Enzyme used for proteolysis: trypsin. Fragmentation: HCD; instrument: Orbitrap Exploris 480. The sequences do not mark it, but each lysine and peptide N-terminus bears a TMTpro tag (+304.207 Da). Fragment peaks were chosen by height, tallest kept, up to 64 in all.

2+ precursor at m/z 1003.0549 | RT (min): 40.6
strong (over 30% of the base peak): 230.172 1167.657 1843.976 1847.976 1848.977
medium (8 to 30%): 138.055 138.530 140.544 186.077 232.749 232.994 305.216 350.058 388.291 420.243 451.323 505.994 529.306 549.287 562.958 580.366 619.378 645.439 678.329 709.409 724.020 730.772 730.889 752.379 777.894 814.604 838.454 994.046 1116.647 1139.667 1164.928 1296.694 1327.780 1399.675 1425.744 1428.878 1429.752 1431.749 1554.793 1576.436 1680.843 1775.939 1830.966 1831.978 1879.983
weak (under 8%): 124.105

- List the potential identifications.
  1. DEEGKEEEK 0.99

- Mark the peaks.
  305.22 (tag ion); 420.24 (b1+); 451.32 (y1+); 549.29 (b2+); 580.37 (y2+); 619.38 (internal EGK); 678.33 (b3+); 709.41 (y3+); 777.89 (b8++); 838.45 (y4+); 994.05 (prec-H2O++); 1139.67 (a5+); 1167.66 (b5+); 1296.69 (b6+); 1327.78 (y6+); 1425.74 (b7+); 1554.79 (b8+)

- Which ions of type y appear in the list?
  y1, y2, y3, y4 and y6.

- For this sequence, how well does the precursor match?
  Error in ppm: +6.0 (calculated m/z 1003.0489).

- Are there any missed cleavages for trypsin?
  The sequence shows 1: after K5.

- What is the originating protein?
  Calnexin (Canx, P35564), residues 527 to 535.